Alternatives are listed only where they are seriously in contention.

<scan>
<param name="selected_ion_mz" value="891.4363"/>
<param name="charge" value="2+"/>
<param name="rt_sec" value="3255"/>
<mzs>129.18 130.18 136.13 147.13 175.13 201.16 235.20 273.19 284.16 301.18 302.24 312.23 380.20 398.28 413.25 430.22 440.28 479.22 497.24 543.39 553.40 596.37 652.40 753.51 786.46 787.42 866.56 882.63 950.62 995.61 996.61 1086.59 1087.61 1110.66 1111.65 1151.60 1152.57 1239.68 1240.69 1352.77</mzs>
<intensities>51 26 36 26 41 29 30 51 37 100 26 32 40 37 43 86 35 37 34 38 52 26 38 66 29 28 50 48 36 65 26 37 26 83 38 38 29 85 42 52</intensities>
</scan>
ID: [Carbamidomethyl]-NEELEDELTVLQHR
Confidence: 0.65
Close rivals: NE[Carbamidomethyl]ELEDELTVLQHR 0.05
Matched peaks (best match): 175.13 = y1 | 273.19 = a2 | 284.16 = b2-17 | 301.18 = b2 | 312.23 = y2 | 413.25 = b3-17 | 430.22 = b3 | 440.28 = y3 | 543.39 = b4 | 553.40 = y4 | 652.40 = y5 | 753.51 = y6 | 866.56 = y7 | 882.63 = precursor-18(2+) | 995.61 = y8 | 996.61 = y8 M+1 | 1110.66 = y9 | 1111.65 = y9 M+1 | 1239.68 = y10 | 1240.69 = y10 M+1 | 1352.77 = y11

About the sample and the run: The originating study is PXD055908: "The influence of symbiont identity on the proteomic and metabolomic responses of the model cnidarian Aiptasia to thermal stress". The sample was prepared from Exaiptasia diaphana. Experimental condition: material: host tissue fraction (symbionts removed). Digest: trypsin. The mass spectrometer used was Orbitrap Fusion Lumos, with HCD as the fragmentation method. Fragment tolerance: 0.5 m/z.